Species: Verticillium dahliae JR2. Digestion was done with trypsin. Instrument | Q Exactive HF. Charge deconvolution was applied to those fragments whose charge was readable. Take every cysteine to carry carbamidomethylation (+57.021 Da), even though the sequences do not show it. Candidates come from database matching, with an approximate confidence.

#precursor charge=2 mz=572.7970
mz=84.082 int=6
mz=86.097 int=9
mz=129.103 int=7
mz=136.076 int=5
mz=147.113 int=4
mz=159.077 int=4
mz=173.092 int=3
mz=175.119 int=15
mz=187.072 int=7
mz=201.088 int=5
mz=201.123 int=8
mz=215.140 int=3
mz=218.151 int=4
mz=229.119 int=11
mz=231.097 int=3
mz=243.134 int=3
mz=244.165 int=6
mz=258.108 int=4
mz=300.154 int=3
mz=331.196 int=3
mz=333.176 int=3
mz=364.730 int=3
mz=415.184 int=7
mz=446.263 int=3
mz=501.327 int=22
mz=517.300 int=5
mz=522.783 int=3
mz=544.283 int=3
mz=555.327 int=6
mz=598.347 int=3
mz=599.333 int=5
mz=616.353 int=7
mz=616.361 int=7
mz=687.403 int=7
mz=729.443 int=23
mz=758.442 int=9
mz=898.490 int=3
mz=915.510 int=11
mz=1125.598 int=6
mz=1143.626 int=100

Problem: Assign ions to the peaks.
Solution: y1+ at 147.113 | y2+ at 218.151 | y3+ at 333.176 | y4+ at 446.263 | y5+ at 517.300 | y6+ at 616.361 | y7+ at 687.403 | y8+ at 758.442 | b2+ at 187.072 | b3+ at 258.108 | y1-H2O+ at 129.103 | y2-NH3+ at 201.123 | y6-H2O+ at 598.347 | y6-NH3+ at 599.333 | a2+ at 159.077 | int. ALD at 300.154 | immonium K-NH3 at 84.082 | immonium L/I at 86.097

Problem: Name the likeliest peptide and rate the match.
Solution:
  ADAEAAVALDAK	confident

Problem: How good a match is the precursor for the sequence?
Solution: The calculated value is m/z 572.7959, and the resulting error is +2.0 ppm.

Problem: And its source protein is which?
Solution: SGTA homodimerisation domain-containing protein (BJF96_g8422, A0AA44WB50), residues 165 to 176 (not unique: other genes encoding it, 1).

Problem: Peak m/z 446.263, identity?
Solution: m/z 446.263 is labelled y4+, which refers to the last 4 residues (LDAK), charge 1+.